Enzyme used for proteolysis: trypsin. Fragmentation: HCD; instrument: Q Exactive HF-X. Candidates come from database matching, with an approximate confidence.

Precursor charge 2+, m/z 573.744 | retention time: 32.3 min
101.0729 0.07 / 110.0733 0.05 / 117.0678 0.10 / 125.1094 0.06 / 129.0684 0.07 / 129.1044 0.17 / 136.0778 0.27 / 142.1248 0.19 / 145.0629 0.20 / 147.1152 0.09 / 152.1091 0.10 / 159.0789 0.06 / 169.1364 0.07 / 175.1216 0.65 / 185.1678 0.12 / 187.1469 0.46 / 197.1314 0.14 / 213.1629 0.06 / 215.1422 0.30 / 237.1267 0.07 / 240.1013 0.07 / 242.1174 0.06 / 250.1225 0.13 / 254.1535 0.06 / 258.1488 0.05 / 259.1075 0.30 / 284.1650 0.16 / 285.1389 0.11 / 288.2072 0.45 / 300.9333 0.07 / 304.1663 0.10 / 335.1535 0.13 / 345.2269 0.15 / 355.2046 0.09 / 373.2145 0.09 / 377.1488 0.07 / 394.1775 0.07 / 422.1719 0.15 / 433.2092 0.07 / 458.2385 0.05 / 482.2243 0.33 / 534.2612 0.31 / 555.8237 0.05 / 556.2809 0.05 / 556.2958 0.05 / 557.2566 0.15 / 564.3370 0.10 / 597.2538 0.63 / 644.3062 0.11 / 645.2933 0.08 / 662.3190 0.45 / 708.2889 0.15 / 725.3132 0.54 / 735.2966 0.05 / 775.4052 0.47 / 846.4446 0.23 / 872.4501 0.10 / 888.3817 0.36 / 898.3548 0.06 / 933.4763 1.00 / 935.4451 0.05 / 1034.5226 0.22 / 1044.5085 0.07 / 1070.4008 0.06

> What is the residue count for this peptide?
Number of residues: 9.

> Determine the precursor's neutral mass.
Evaluating 2 × (m/z − 1.00728) gives 1145.473 Da.

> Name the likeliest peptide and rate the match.
  SGNYQDFC(+57.02)R 99%

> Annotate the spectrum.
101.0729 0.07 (imm(Q)) / 110.0733 0.05 (unknown) / 117.0678 0.10 (a2) / 125.1094 0.06 (unknown) / 129.0684 0.07 (unknown) / 129.1044 0.17 (unknown) / 136.0778 0.27 (imm(Y)) / 142.1248 0.19 (unknown) / 145.0629 0.20 (b2) / 147.1152 0.09 (unknown) / 152.1091 0.10 (unknown) / 159.0789 0.06 (unknown) / 169.1364 0.07 (unknown) / 175.1216 0.65 (y1) / 185.1678 0.12 (unknown) / 187.1469 0.46 (unknown) / 197.1314 0.14 (unknown) / 213.1629 0.06 (unknown) / 215.1422 0.30 (unknown) / 237.1267 0.07 (unknown) / 240.1013 0.07 (unknown) / 242.1174 0.06 (unknown) / 250.1225 0.13 (unknown) / 254.1535 0.06 (unknown) / 258.1488 0.05 (unknown) / 259.1075 0.30 (b3) / 284.1650 0.16 (unknown) / 285.1389 0.11 (unknown) / 288.2072 0.45 (unknown) / 300.9333 0.07 (unknown) / 304.1663 0.10 (unknown) / 335.1535 0.13 (y2) / 345.2269 0.15 (unknown) / 355.2046 0.09 (unknown) / 373.2145 0.09 (unknown) / 377.1488 0.07 (unknown) / 394.1775 0.07 (a4) / 422.1719 0.15 (b4) / 433.2092 0.07 (unknown) / 458.2385 0.05 (unknown) / 482.2243 0.33 (y3) / 534.2612 0.31 (unknown) / 555.8237 0.05 (unknown) / 556.2809 0.05 (unknown) / 556.2958 0.05 (unknown) / 557.2566 0.15 (unknown) / 564.3370 0.10 (unknown) / 597.2538 0.63 (y4) / 644.3062 0.11 (unknown) / 645.2933 0.08 (unknown) / 662.3190 0.45 (unknown) / 708.2889 0.15 (y5-NH3) / 725.3132 0.54 (y5) / 735.2966 0.05 (unknown) / 775.4052 0.47 (unknown) / 846.4446 0.23 (unknown) / 872.4501 0.10 (unknown) / 888.3817 0.36 (y6) / 898.3548 0.06 (unknown) / 933.4763 1.00 (unknown) / 935.4451 0.05 (unknown) / 1034.5226 0.22 (unknown) / 1044.5085 0.07 (unknown) / 1070.4008 0.06 (unknown)

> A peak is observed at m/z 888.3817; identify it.
m/z 888.3817 is labelled y6, which refers to the last 6 residues (YQDFCR), charge 1+.